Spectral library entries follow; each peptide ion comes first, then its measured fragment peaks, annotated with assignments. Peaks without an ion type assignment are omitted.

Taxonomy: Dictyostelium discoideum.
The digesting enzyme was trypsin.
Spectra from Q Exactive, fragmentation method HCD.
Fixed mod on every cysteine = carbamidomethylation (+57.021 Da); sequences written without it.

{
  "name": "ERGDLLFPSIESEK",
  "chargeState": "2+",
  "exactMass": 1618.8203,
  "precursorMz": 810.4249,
  "peaks": [[120.081, 8, "imm(F)"], [129.103, 23, "y1-H2O"], [130.087, 20, "y1-NH3"], [147.114, 37, "y1"], [167.082, 5, "internal PS-H2O"], [185.093, 8, "internal PS"], [258.146, 18, "y2-H2O"], [269.126, 4, "b2-NH3"], [276.156, 8, "y2"], [363.189, 44, "y3"], [427.220, 17, "internal PSIE"], [458.202, 36, "b4"], [474.221, 18, "y4-H2O"], [492.234, 25, "y4"], [514.251, 5, "internal PSIES"], [571.290, 8, "b5"], [605.315, 6, "y5"], [656.377, 14, "a6"], [684.371, 44, "b6"], [692.350, 7, "y6"], [745.895, 6, "y13^2+"], [771.392, 7, "y7-H2O"], [789.402, 63, "y7"], [801.413, 47, "parent-H2O^2+"], [803.442, 30, "a7"], [831.439, 100, "b7"], [936.464, 17, "y8"], [997.512, 24, "b9-H2O"], [1015.524, 21, "b9"], [1100.618, 22, "a10"], [1128.605, 23, "b10"], [1229.657, 7, "a11"], [1257.651, 33, "b11"], [1316.685, 6, "y12-H2O"], [1344.684, 13, "b12"]]
}
Posterior probability: 0.99

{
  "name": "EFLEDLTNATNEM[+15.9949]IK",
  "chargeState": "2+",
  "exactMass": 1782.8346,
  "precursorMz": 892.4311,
  "peaks": [[129.103, 12, "y1-H2O"], [147.113, 12, "y1"], [243.134, 25, "internal LE"], [249.124, 68, "a2"], [259.111, 16, "b2-H2O"], [277.119, 73, "b2"], [358.162, 29, "internal LED"], [372.194, 21, "b3-H2O"], [751.369, 28, "y6"], [758.403, 19, "y7-CH4SO"], [822.401, 59, "y7"], [936.449, 57, "y8"], [973.502, 52, "y9-CH4SO"], [1037.499, 100, "y9"], [1201.604, 25, "y11-CH4SO"], [1265.609, 30, "y11"]]
}
Posterior probability: 0.99

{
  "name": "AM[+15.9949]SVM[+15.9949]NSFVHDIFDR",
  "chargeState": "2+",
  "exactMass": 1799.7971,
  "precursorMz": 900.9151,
  "peaks": [[155.082, 11, "b2-CH4SO"], [175.120, 65, "y1"], [219.081, 44, "b2"], [242.113, 10, "b3-CH4SO"], [253.092, 7, "internal HD"], [288.101, 37, "b3-H2O"], [290.147, 12, "y2"], [306.113, 34, "b3"], [387.170, 28, "b4-H2O"], [437.215, 32, "y3"], [550.300, 56, "y4"], [665.326, 61, "y5"], [759.877, 30, "y13-CH4SO^2+"], [791.870, 10, "y13^2+"], [792.371, 16, "y13^2+ iso1"], [802.388, 100, "y6"], [868.911, 45, "parent-CH4SO^2+"], [869.407, 57, "parent-CH4SO^2+ iso1"], [1048.527, 48, "y8"], [1135.572, 49, "y9"], [1249.602, 58, "y10"], [1332.637, 81, "y11-CH4SO"], [1396.634, 15, "y11"]]
}
Posterior probability: 0.99